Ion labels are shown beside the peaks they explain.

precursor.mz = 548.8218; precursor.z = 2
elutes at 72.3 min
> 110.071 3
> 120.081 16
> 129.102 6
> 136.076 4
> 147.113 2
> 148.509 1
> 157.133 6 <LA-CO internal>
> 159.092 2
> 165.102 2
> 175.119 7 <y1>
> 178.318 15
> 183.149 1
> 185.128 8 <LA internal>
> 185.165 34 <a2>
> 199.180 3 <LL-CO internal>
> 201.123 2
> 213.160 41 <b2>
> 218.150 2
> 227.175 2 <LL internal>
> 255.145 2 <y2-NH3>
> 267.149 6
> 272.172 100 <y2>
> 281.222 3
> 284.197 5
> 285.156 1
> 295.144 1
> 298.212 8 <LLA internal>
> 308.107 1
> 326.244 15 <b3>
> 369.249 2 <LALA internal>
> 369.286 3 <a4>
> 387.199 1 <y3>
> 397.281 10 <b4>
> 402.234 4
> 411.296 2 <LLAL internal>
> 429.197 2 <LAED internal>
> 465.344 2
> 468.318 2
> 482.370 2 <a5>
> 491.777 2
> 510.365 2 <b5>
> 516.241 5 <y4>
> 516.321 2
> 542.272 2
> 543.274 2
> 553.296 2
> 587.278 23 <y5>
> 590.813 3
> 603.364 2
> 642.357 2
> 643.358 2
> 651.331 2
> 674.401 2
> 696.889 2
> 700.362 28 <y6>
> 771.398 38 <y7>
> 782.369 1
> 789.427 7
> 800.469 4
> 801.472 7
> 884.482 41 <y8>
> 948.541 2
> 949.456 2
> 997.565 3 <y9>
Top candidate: VLLALAEDPR 99%
Elemental formula: C49H85N13O15 | Monoisotopic mass: 1095.6288 Da | Cleavages seen: 9 of 9 | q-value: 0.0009 | Observed mass: 1095.629 Da | Residues the ladder does not order: none

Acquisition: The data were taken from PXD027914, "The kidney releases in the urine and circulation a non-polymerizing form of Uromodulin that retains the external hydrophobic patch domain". The study asks whether a non-polymerizing form of uromodulin that keeps the external hydrophobic patch (THP+EHP) exists in urine and serum. Uromodulin was immunoprecipitated from human urine (after removing polymerizing THP) or from serum and digested with trypsin or chymotrypsin to map its C terminus by LC-MS/MS with different fragmentation modes. Recorded for this sample: organism: Homo sapiens; method: Orbitrap Fusion Lumos, trypsin digest, EThcD. Enzymatic digestion was performed using trypsin. Spectra were acquired by HCD fragmentation.